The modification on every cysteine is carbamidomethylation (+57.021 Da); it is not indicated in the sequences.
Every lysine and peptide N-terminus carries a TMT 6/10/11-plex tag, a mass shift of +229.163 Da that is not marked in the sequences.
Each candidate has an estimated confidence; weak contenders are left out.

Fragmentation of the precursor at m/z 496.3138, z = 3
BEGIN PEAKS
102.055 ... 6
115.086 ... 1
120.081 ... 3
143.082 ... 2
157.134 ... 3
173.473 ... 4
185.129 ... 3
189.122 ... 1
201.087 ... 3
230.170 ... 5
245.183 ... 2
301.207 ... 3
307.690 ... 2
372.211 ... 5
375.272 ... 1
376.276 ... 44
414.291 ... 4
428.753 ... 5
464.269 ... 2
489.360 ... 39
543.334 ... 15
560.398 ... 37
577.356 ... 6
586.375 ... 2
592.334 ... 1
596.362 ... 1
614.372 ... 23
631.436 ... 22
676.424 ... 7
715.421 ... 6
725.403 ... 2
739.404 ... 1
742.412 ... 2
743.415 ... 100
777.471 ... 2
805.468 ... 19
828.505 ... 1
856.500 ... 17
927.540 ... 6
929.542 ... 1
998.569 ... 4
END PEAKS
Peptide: AIEAELAALK
Estimated probability: 98%
PTMs: only the fixed ones; Chemical formula: C62[13C]8H121N13[15N]2O19; Error: +1.6 ppm; Share of listed intensity explained: 85%; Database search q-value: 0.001
Fragment matches: 102.055 = E immonium; 115.086 = internal AA-CO; 143.082 = internal AA; 157.134 = internal LA-CO; 185.129 = internal LA; 201.087 = internal EA; 230.170 = cleaved tag; 245.183 = y2^2; 301.207 = b1; 376.276 = y1; 414.291 = b2; 489.360 = y2; 543.334 = b3; 560.398 = y3; 586.375 = a4; 596.362 = b4-H2O; 614.372 = b4; 631.436 = y4; 715.421 = a5; 725.403 = b5-H2O; 743.415 = b5; 828.505 = a6; 856.500 = b6; 927.540 = b7; 998.569 = b8

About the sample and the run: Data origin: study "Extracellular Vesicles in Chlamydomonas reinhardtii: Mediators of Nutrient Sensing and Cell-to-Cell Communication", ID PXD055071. Sample from Chlamydomonas reinhardtii. Experimental condition: material: extracellular vesicles from culture medium. Enzymatic digestion was performed using trypsin. Mass spectrometer Orbitrap Fusion, fragmentation HCD.